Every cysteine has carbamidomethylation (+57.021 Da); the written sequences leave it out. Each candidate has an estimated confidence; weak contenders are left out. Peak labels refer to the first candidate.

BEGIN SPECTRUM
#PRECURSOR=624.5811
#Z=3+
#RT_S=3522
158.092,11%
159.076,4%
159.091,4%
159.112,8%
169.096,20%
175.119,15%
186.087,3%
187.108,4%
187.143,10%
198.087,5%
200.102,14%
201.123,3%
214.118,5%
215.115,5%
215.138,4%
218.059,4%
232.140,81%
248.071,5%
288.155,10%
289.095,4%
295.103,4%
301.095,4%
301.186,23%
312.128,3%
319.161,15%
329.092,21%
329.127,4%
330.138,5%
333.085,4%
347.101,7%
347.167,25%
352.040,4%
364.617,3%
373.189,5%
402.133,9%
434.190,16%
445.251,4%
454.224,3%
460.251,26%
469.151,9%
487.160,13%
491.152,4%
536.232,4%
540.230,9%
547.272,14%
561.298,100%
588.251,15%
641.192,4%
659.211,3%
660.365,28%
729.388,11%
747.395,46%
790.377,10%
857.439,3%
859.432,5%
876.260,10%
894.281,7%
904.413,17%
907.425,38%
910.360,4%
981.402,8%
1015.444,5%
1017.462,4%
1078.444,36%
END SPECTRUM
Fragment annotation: [(175.119, "y(1)"), (232.140, "y(2)"), (347.167, "y(3)"), (460.251, "y(4)"), (561.298, "y(5)"), (660.365, "y(6)"), (747.395, "y(7)"), (907.425, "y(8)"), (347.101, "b(3)"), (158.092, "y(1)-17"), (215.115, "y(2)-17"), (330.138, "y(3)-17"), (729.388, "y(7)-18"), (329.092, "b(3)-18"), (487.160, "b(5)-18"), (659.211, "b(7)-18"), (876.260, "b(9)-18"), (159.076, "a(2)"), (159.112, "int. SV-28"), (169.096, "int. SV-18"), (187.108, "int. SV"), (187.143, "int. TL-28"), (201.123, "int. VT"), (215.138, "int. TL"), (218.059, "int. GC"), (248.071, "int. CS"), (288.155, "int. SVT"), (289.095, "int. CGA"), (333.085, "int. GDC")]
Possible identities:
1) EGCGTGDCGACSVTLDGR, confident
Chemical formula: C69H114N24O31S3; Precursor mass error: -1.6 ppm; Matched intensity: 65%; Backbone bonds with an ion: 9 of 17; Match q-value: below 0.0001; From protein: Xanthine dehydrogenase family protein, small subunit (SPOA0413, Q5LKG8); Protein positions: 40-57

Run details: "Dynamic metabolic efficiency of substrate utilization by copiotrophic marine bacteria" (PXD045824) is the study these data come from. The study covers Alteromonas macleodii and Ruegeria pomeroyi DSS-3. The sample: strain: DSS-3; material: cells; medium: acetate. The digestion used trypsin. MS used: Orbitrap Fusion.